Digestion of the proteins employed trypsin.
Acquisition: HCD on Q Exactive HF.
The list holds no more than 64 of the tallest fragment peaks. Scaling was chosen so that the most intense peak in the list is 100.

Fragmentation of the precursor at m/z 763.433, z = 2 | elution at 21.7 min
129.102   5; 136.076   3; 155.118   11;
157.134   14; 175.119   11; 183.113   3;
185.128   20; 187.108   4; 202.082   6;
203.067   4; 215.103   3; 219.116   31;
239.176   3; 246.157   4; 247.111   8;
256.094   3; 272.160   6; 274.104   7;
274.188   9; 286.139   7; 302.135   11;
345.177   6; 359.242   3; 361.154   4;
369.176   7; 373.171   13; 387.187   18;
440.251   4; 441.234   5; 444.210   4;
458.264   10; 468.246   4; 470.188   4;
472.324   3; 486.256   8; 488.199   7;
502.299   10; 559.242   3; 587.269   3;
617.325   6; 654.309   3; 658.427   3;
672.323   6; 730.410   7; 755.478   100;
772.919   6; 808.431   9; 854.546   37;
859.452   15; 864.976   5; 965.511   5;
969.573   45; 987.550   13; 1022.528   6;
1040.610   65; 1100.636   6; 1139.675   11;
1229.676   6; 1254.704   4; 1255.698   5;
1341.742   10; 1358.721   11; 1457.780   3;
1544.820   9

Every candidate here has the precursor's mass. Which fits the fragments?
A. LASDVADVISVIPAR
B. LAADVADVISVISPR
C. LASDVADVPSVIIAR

The answer is C. Matched fragment ions of the b and y series: 14 for A, 4 for B and 17 for C.

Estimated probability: 0.99
Peak labels: y1 (175.119), y2 (246.157), y3 (359.242), y4 (472.324), y6 (658.427), y7 (755.478), y8 (854.546), y9 (969.573), y10 (1040.610), y11 (1139.675), y12 (1254.704), y13 (1341.742), b2 (185.128), b3 (272.160), b4 (387.187), b5 (486.256), b7 (672.323), b4-18 (369.176), b5-18 (468.246), b7-18 (654.309), a2 (157.134), a5 (458.264), internal SV (187.108), internal SD (203.067), internal DV (215.103), internal ASD-18 (256.094), internal ASD (274.104), internal DVA (286.139), internal SDV (302.135), internal ASDV (373.171), y12 iso1 (1255.698)